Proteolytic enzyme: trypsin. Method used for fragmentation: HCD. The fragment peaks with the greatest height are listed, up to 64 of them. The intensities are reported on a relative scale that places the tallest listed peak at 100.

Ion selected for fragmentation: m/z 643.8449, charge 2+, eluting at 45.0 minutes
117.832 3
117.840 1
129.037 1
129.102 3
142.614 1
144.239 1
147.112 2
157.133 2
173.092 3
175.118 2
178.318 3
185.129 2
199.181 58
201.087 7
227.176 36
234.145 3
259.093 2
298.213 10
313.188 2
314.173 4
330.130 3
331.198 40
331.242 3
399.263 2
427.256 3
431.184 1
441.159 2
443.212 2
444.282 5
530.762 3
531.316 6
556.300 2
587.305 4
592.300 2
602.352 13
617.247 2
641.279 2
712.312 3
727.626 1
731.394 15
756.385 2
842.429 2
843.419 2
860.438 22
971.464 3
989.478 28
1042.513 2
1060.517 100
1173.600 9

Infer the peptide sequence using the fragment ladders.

The precursor's neutral mass is 1285.675 Da, given m/z 643.8449 and charge 2+.

We read the y series from the C-terminus, starting from water plus a proton (19.018):
y1 147.112: +128.094 = K
y2 234.145: +87.033 = S
y3 331.198: +97.053 = P
y4 444.282: +113.084 = L/I
y5 531.316: +87.034 = S
y6 602.352: +71.036 = A
y7 731.394: +129.042 = E
y8 860.438: +129.044 = E
y9 989.478: +129.040 = E
y10 1060.517: +71.039 = A
y11 1173.600: +113.083 = L/I
MH+ minus the last y ion: 113.08 = L/I

b ions read from the N-terminal end; the starting point is a proton (1.007):
b2 227.176: +226.169 = possibly L/I + L/I
b3 298.213: +71.037 = A
b4 427.256: +129.043 = E
b5 556.300: +129.044 = E
b7 756.385: +200.085 = maybe A + E; order not shown

The peptide comes out as LLAEEEASLPSK, calculated mass 1285.677 Da. The steps do not tell L from I, so the letters chosen there are not shown by the ladders.

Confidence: 99%
Fragment annotation:
y1-H2O	129.102
y1	147.112
int. LA-CO	157.133
int. AE-CO	173.092
int. LA	185.129
a2	199.181
int. AE	201.087
b2	227.176
y2	234.145
int. EE	259.093
b3	298.213
y3-H2O	313.188
y3-NH3	314.173
int. AEE	330.130
y3	331.198
a4	399.263
b4	427.256
int. LAEE	443.212
y4	444.282
y10^2	530.762
y5	531.316
b5	556.300
y11^2	587.305
y6	602.352
y7	731.394
b7	756.385
y8-H2O	842.429
y8	860.438
y9-H2O	971.464
y9	989.478
y10-H2O	1042.513
y10	1060.517
y11	1173.600